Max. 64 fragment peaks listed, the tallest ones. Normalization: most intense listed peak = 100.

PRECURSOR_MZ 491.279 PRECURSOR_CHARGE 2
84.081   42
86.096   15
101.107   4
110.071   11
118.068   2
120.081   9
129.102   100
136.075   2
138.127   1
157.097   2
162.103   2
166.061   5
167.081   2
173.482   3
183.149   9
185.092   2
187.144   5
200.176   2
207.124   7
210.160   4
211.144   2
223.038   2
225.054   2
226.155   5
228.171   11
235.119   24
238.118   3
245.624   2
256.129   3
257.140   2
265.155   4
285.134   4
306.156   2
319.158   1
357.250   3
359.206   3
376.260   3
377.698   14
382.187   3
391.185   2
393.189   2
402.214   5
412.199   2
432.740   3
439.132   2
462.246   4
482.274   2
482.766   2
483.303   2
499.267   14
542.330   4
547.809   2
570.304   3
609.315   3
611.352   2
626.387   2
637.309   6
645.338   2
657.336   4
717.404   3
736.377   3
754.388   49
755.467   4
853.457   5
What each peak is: 265.16 is y2+, 402.21 is y3+, 499.27 is y4+, 570.30 is y5+, 657.34 is y6+, 754.39 is y7+, 377.70 is y7++, 853.46 is y8+, 228.17 is b2+, 717.40 is b7+, 359.21 is b7++, 432.74 is b8++, 736.38 is y7-H2O+, 210.16 is b2-H2O+, 211.14 is b2-NH3+, 101.11 is a1+, 200.18 is a2+, 482.27 is parent-H2O++, 482.77 is parent-NH3++, 238.12 is int. PSA-H2O, 256.13 is int. PSA, 306.16 is int. APH, 382.19 is int. PHF, 393.19 is int. SAPH, 637.31 is int. PSAPHF, 84.08 is Imm-K-NH3, 110.07 is Imm-H, 120.08 is Imm-F
What it could be:
1. KVPSAPHFV (confident, 99%)
Modified residues: none
Chemical formula: C47H72N12O11
Calculated monoisotopic mass: 980.5444 Da
Explained intensity: 48%
Species: Homo sapiens
Precursor neutral mass: 980.543 Da

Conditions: The sample was sourced from Homo sapiens. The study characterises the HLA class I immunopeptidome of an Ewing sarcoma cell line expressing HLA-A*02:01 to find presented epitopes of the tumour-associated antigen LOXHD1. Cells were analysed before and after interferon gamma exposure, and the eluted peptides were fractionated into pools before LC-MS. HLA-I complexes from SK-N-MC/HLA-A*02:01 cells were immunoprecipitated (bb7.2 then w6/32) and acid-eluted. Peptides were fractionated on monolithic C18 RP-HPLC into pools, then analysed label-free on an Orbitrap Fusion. Recorded for this sample: run type: fraction series; strain: SK-N-MC expressing HLA-A*02:01; material: cells; health: Ewing sarcoma; treatment: interferon gamma; dose: 100 IU/mL; time: 24 h; extract: HLA class I peptides (bb7.2 immunoprecipitation); fraction: 7. Measurement was carried out with no protease digestion. The fragmentation method was HCD, and the measurements were made on Orbitrap Fusion.